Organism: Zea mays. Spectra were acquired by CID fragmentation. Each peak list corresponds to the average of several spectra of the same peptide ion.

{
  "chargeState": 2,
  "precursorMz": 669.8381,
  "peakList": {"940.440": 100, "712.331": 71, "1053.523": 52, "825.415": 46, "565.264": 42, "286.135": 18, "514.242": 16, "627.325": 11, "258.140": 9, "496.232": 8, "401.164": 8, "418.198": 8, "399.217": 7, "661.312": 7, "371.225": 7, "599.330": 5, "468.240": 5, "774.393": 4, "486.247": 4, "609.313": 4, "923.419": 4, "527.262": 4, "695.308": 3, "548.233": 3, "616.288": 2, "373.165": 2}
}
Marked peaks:
- y7, 940.440
- y5, 712.331
- y8, 1053.523
- y6, 825.415
- y4, 565.264
- b3, 286.135
- b5, 514.242
- b6, 627.325
- a3, 258.140
- b5-H2O, 496.232
- y3, 418.198
- b4, 399.217
- precursor-NH3^2+, 661.312
- a4, 371.225
- a6, 599.330
- b7, 774.393
- a5, 486.247
- b6-H2O, 609.313
- y7-NH3, 923.419
- y8^2+, 527.262
- y5-NH3, 695.308
- y4-NH3, 548.233
Putative peptide: N(deam)GIIDLFFQDR (secure, 99%)
Calculated monoisotopic mass: 1337.6616 Da; Share of listed intensity explained: 96%; Order not fixed by the main ion series: N1-I3, Q9-R11